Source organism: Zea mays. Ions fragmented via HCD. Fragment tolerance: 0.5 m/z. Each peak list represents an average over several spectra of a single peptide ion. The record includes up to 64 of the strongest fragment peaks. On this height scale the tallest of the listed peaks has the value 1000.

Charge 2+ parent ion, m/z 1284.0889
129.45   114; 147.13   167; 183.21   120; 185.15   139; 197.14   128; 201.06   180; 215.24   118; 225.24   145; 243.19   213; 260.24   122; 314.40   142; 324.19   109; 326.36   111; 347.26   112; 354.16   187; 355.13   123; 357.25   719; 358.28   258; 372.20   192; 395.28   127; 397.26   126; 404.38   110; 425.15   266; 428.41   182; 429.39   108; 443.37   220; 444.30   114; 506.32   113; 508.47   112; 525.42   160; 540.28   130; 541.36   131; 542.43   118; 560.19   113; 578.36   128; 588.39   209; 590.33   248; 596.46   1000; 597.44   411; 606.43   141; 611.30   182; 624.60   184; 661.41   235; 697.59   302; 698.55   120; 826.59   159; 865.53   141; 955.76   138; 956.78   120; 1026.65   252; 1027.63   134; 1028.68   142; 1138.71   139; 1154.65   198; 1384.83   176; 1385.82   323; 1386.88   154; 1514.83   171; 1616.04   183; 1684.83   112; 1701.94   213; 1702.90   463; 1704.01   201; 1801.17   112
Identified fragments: 147.13 = y1 +K | 260.24 = y2 +L | 357.25 = y3 +P | 428.41 = y4 +A | 596.46 = y6 +PA | 697.59 = y7 +T | 826.59 = y8 +E | 1026.65 = y10 +AE | 1385.82 = y13 +TEQ[+0.9840] | 1514.83 = y14 +E | 1702.90 = y16 +ST | 243.19 = b2 +EL | 372.20 = b3 +E | 443.37 = b4 +A | 606.43 = b5 +Y | 865.53 = b7 +C[+57.0215]V | 1138.71 = y11-NH3 | 225.24 = b2-H2O | 588.39 = b5-H2O | 215.24 = a2 | 1154.65 = a10 | 578.36 = a5 or y11^2 | 597.44 = y6 13C | 698.55 = y7 13C | 1027.63 = y10 13C | 1386.88 = y13 13C | 1704.01 = y16 13C
Best match: ELEAYC[+57.0215]VSTETEQ[+0.9840]AEETPAAPLK
How sure: high
Modifications: carbamidomethylation on C6 and deamidation on Q13
Chemical formula: C109H171N25O44S
Stretches of unproven order: E1-L2, C6-V7, S8-T9, T11-Q13, A14-E15, P18-A19